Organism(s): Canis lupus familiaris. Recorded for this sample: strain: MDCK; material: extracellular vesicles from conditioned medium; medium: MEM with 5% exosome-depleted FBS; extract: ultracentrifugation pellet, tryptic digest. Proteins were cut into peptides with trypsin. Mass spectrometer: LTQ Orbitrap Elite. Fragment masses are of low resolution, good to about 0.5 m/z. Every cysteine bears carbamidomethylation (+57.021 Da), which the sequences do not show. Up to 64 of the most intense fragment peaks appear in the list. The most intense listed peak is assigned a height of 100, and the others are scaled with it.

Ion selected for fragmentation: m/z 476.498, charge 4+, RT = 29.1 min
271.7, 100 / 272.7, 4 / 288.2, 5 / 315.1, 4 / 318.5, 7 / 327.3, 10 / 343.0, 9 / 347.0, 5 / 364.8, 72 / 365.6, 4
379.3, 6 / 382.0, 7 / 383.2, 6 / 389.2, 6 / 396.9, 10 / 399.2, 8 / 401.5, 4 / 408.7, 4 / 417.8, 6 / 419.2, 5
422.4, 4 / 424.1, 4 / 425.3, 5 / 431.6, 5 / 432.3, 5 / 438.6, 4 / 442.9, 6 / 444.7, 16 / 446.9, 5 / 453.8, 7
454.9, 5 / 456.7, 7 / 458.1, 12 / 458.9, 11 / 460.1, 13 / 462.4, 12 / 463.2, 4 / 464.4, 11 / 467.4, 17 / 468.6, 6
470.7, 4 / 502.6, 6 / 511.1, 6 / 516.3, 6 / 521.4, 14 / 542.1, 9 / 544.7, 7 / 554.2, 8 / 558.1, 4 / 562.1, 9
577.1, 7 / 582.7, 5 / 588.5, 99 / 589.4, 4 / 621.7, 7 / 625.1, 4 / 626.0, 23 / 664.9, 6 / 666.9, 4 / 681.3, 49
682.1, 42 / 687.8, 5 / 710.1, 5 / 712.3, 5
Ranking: {"GREPGRPAAAPDADGGRPR": 0.99}
Mods: none
Calculated monoisotopic mass: 1901.9569 Da
Intensity explained: 48%
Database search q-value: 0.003
Neutral mass: 1901.963 Da
Assignments:
271.7, 100 <y5++> / 272.7, 4 <?> / 288.2, 5 <?> / 315.1, 4 <?> / 318.5, 7 <?> / 327.3, 10 <b6++> / 343.0, 9 <b3> / 347.0, 5 <?> / 364.8, 72 <y7++> / 365.6, 4 <?>
379.3, 6 <?> / 382.0, 7 <?> / 383.2, 6 <?> / 389.2, 6 <?> / 396.9, 10 <?> / 399.2, 8 <?> / 401.5, 4 <?> / 408.7, 4 <?> / 417.8, 6 <?> / 419.2, 5 <?>
422.4, 4 <?> / 424.1, 4 <?> / 425.3, 5 <?> / 431.6, 5 <?> / 432.3, 5 <?> / 438.6, 4 <?> / 442.9, 6 <?> / 444.7, 16 <?> / 446.9, 5 <?> / 453.8, 7 <?>
454.9, 5 <?> / 456.7, 7 <?> / 458.1, 12 <?> / 458.9, 11 <?> / 460.1, 13 <?> / 462.4, 12 <?> / 463.2, 4 <?> / 464.4, 11 <?> / 467.4, 17 <?> / 468.6, 6 <?>
470.7, 4 <?> / 502.6, 6 <?> / 511.1, 6 <?> / 516.3, 6 <?> / 521.4, 14 <?> / 542.1, 9 <y11++ or y5> / 544.7, 7 <?> / 554.2, 8 <?> / 558.1, 4 <?> / 562.1, 9 <?>
577.1, 7 <?> / 582.7, 5 <?> / 588.5, 99 <b12++> / 589.4, 4 <?> / 621.7, 7 <?> / 625.1, 4 <?> / 626.0, 23 <y13++> / 664.9, 6 <?> / 666.9, 4 <?> / 681.3, 49 <b14++>
682.1, 42 <?> / 687.8, 5 <?> / 710.1, 5 <?> / 712.3, 5 <?>